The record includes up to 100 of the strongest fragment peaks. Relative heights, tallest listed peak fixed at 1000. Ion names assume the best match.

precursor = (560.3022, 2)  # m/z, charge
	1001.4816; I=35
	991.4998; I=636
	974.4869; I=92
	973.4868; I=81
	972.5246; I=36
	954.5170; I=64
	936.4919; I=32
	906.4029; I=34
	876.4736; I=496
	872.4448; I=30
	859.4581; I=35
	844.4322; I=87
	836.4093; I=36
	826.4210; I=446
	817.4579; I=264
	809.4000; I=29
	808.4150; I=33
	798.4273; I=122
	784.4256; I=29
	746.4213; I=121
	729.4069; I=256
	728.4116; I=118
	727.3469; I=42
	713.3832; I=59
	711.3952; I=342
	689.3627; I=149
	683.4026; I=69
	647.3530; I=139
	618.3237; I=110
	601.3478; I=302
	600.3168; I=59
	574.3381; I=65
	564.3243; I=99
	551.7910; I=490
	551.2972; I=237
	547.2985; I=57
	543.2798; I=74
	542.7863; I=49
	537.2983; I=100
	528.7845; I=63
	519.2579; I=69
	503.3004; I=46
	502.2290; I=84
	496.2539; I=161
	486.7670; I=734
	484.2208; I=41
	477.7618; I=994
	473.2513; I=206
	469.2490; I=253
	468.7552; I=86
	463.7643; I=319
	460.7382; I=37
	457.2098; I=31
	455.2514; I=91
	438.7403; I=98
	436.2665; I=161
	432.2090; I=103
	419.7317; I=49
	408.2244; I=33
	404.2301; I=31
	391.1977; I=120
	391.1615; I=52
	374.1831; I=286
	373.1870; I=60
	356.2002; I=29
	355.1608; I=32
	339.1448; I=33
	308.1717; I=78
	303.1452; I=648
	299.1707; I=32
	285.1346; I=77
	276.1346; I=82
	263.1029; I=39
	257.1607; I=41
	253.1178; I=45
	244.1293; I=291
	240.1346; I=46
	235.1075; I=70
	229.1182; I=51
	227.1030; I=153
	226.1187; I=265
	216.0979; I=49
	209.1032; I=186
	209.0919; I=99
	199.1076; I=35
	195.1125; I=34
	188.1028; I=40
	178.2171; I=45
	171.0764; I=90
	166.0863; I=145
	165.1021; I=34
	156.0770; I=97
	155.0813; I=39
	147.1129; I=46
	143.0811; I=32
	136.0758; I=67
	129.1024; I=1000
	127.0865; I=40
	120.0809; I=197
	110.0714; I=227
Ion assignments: 166.09 -> y1, 303.15 -> y2, 374.18 -> y3, 473.25 -> y4, 601.35 -> y5, 729.41 -> y6, 876.47 -> y7, 438.74 -> y7++, 991.50 -> y8, 496.25 -> y8++, 244.13 -> b2, 391.20 -> b3, 519.26 -> b4, 647.35 -> b5, 746.42 -> b6, 817.46 -> b7, 954.52 -> b8, 477.76 -> b8++, 285.13 -> y2-H2O, 973.49 -> y8-H2O, 226.12 -> b2-H2O, 227.10 -> b2-NH3, 373.19 -> b3-H2O, 502.23 -> b4-NH3, 728.41 -> b6-H2O, 468.76 -> b8-H2O++, 469.25 -> b8-NH3++, 551.30 -> precursor-H2O++, 551.79 -> precursor-NH3++, 209.10 -> int AH, 235.11 -> int DF-CO, 257.16 -> int QK, 263.10 -> int DF, 276.13 -> int FQ, 308.17 -> int VAH, 391.16 -> int DFQ, 404.23 -> int FQK, 436.27 -> int KVAH, 503.30 -> int FQKV, 110.07 -> H immonium, 120.08 -> F immonium, 974.49 -> y8-H2O 13C
Best match: KDFQKVAHF
Confidence in the match: near certain, 99%
Modifications: none | Formula: C53H78N14O13 | Share of listed intensity explained: 60% | Cleavages seen: 8 of 8 | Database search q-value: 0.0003 | From protein: Serine hydroxymethyltransferase, cytosolic (SHMT1, P34896) | Residues: 416-424 | Protein's organism: Homo sapiens | Observed mass: 1118.590 Da | Order taken from the database: none

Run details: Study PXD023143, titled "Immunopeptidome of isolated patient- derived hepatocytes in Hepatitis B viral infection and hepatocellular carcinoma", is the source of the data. Species: Homo sapiens. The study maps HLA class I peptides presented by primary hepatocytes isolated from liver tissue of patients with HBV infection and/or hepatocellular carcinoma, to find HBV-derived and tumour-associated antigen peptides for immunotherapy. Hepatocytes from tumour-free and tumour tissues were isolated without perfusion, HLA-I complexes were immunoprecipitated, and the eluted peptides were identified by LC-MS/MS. Sample conditions: extract: HLA-I bound peptides (immunoprecipitation). The samples were not digested with a protease. Spectra from Orbitrap Fusion Lumos, fragmentation method HCD.